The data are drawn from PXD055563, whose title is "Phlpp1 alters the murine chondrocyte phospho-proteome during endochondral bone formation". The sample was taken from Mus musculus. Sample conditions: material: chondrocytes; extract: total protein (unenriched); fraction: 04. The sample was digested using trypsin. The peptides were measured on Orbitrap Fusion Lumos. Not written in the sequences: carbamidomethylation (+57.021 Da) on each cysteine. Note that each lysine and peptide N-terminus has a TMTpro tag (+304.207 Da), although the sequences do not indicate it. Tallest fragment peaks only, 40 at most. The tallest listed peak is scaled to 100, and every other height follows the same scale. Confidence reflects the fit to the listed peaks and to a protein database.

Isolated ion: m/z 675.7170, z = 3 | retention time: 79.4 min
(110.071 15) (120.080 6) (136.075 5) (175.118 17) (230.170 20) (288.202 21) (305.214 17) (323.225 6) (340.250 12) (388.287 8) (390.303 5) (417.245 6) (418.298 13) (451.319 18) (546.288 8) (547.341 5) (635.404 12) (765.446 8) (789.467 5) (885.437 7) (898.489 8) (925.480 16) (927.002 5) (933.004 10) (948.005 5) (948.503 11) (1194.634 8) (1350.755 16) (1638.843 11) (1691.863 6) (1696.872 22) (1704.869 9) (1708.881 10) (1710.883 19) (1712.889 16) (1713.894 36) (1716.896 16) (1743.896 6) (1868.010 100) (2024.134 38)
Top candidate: LEELEKEEELR 90%
Mods: only the fixed ones
Elemental formula: C76[13C]14H151N17[15N]4O30
Calculated monoisotopic mass: 2024.1287 Da
Error: +0.2 ppm
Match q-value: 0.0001
Protein's organism: Mus musculus
Neutral mass: 2024.129 Da
Fragment annotation: 175.118 (y1); 288.202 (y2); 305.214 (intact tag); 390.303 (a1); 417.245 (y3); 418.298 (b1); 546.288 (y4); 547.341 (b2); 789.467 (b4)